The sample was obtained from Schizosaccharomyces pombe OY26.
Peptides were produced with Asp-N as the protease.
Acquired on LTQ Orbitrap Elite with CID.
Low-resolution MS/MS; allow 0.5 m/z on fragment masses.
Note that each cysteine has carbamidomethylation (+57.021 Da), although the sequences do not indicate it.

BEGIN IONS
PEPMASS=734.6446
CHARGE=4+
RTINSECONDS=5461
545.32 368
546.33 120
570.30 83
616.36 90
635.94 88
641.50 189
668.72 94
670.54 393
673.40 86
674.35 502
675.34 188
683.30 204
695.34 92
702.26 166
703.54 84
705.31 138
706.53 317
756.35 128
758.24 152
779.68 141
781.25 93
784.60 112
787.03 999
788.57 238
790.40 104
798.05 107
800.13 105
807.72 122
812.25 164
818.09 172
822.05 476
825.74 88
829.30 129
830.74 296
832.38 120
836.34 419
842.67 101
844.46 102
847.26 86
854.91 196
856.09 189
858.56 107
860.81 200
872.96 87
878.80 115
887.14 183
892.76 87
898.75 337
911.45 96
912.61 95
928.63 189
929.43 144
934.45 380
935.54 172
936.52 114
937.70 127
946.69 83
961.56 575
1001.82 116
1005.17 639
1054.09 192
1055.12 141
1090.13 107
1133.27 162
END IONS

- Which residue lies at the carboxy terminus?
  Leucine or isoleucine [L/I].

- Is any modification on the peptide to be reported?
  Negative.

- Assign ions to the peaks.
  y5 545.32
y5 M+1 546.33
y6 674.35
y6 M+1 675.34
b7 758.24
b8 829.30
b16^2 830.74
b17^2 887.14
b9-NH3 911.45
b9 or b18-H2O^2 928.63
y8 934.45
y8 M+1 935.54
b18^2 937.70
b19^2 1001.82
y19^2 1054.09
y21^2 1133.27

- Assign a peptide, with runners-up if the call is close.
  {"DKLENASAVSPDHPVVITKFIEGAREL": "99%"}

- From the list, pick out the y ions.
  y5, y6, y8, y19 and y21.

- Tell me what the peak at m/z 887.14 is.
  The signal at m/z 887.14 corresponds to b17^2, namely the first 17 residues (DKLENASAVSPDHPVVI), charge 2+.